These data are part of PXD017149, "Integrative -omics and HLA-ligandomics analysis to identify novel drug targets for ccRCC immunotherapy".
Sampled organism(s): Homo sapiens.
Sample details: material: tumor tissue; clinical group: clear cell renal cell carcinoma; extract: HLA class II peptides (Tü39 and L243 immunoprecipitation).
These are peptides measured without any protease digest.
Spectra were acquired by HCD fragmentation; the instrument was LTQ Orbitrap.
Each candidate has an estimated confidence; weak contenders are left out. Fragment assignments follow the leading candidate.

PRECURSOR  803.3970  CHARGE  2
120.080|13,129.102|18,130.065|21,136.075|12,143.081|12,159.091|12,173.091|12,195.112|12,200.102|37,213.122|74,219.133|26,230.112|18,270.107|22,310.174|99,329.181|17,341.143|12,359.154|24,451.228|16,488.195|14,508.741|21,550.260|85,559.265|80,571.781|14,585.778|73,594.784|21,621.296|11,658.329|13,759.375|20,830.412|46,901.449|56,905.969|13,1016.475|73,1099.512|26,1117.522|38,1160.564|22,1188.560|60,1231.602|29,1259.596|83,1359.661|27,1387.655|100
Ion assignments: y2 +IS (219.13), b5 (658.33), b6 +T (759.38), b7 +A (830.41), b8 +A (901.45), b8^2 (451.23), b9 +D (1016.48), b9^2 (508.74), b10 +T (1117.52), b10^2 (559.27), b11 +A (1188.56), b11^2 (594.78), b12 +A (1259.60), b13 +Q (1387.66), y3-H2O (329.18), y13-H2O (1359.66), b10-H2O (1099.51), b10-H2O^2 (550.26), b11-H2O^2 (585.78), b12-H2O^2 (621.30), a11 (1160.56), a12 (1231.60), internal AA (143.08), internal TA (173.09), internal AQ (200.10), internal TAAD (359.15), immonium W (159.09)
Ranking: {"DLRSWTAADTAAQIS": "near certain, 99%"}
Mods: none
Molecular formula: C68H108N20O25
Theoretical neutral mass: 1604.7794 Da
Precursor mass error: -0.0 ppm
Share of listed intensity explained: 75%
Bond coverage: 9 of 14